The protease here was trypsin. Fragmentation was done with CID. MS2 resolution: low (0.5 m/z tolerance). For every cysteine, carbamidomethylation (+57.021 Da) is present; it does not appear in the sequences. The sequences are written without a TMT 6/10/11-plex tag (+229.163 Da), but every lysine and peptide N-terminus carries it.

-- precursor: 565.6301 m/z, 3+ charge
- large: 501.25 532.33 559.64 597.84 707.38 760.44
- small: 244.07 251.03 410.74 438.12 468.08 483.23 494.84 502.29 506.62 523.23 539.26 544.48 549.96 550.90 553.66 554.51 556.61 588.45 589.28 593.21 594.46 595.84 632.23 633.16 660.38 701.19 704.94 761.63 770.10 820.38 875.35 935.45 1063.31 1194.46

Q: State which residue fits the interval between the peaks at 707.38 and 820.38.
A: The residue mass of leucine or isoleucine (L/I) is 113.08, which matches the gap of 113.00.

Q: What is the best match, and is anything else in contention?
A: {"YSINIDQMPQTR": "99%"}

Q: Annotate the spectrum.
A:
b8^2	597.84
y4	501.25
precursor-H2O^3	559.64
b7^2	532.33
b4	707.38
y6	760.44
y5	632.23
b5^2	410.74
b5	820.38
b6^2	468.08
y7	875.35
b8-H2O^2 or b8-NH3^2	589.28
y4^2	251.03
y4 isotope	502.29
b7-H2O^2	523.23
y7^2	438.12
b8	1194.46
y4-H2O	483.23
b6	935.45
y5 isotope	633.16
y6 isotope	761.63
y8^2	494.84
b3	593.21

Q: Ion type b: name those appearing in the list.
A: b3, b4, b5, b6, b7 and b8.

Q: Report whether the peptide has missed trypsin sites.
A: None present.